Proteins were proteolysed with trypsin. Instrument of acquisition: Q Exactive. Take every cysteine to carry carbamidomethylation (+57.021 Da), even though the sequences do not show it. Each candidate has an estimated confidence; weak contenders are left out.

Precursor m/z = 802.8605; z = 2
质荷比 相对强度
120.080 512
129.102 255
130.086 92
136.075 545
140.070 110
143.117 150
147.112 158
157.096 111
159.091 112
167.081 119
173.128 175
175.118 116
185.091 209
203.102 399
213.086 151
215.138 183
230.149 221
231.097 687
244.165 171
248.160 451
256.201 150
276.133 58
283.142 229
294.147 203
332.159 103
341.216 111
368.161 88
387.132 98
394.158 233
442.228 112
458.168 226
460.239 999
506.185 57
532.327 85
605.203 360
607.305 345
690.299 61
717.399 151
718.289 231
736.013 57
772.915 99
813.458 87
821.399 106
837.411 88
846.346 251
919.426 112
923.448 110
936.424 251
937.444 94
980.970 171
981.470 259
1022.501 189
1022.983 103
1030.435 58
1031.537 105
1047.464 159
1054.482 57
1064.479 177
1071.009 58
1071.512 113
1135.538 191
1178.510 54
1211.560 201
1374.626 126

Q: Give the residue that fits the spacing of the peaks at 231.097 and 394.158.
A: Difference 163.061, in line with tyrosine (Y) (residue mass 163.063).

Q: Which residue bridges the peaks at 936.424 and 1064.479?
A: The residue matching the gap of 128.055 is glutamine (Q), residue mass 128.059.

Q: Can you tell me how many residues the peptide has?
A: 13 residues in total.

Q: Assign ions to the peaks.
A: {"y4": 460.239, "b2": 231.097, "immonium Y": 136.075, "immonium F": 120.080, "y2": 248.160, "a2": 203.102, "y5": 607.305, "y1-H2O": 129.102, "y8": 936.424, "b3": 394.158, "y2-H2O": 230.149, "y10": 1211.560, "y9": 1064.479, "y9-NH3": 1047.464, "y1": 147.112, "b2-H2O": 213.086, "y11": 1374.626, "y4-H2O": 442.228, "y7": 821.399, "y1-NH3": 130.086, "FQ internal": 276.133, "FQDD internal": 506.185}

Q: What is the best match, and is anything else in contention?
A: TEYFQDDVFPDTK
Match probability: 99%

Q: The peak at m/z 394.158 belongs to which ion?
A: At m/z 394.158 the ion is b3, which denotes the first 3 residues (TEY), charge 1+.